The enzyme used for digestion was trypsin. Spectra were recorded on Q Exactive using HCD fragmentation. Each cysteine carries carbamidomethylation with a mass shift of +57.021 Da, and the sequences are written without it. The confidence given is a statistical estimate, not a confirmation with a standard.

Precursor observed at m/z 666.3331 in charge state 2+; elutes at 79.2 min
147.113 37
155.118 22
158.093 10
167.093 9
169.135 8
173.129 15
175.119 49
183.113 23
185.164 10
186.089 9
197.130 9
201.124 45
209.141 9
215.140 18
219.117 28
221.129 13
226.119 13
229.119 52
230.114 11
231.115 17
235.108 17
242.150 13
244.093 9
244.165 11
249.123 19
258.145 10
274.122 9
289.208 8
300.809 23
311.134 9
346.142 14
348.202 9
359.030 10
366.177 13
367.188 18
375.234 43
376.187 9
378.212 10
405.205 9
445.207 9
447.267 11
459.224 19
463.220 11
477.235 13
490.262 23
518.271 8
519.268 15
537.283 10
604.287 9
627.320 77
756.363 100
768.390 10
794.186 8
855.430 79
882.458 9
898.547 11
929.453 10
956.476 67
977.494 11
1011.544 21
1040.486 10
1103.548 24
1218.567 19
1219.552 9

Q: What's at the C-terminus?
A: R, that is, arginine.

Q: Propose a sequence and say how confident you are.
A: LDFTVEHDSLR
Match probability: 99%

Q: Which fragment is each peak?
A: 175.119 = y(1) +R, 375.234 = y(3) +SL, 490.262 = y(4) +D, 627.320 = y(5) +H, 756.363 = y(6) +E, 855.430 = y(7) +V, 956.476 = y(8) +T, 1103.548 = y(9) +F, 1218.567 = y(10) +D, 229.119 = b(2) +LD, 376.187 = b(3) +F, 477.235 = b(4) +T, 158.093 = y(1)-NH3, 459.224 = b(4)-H2O, 201.124 = a(2), 221.129 = internal FT-CO, 231.115 = internal FT-H2O, 249.123 = internal FT, 366.177 = internal VEH, 463.220 = internal DFTV

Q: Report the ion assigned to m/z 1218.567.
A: The peak at m/z 1218.567 is the ion y(10), which here means the last 10 residues (DFTVEHDSLR), charge 1+.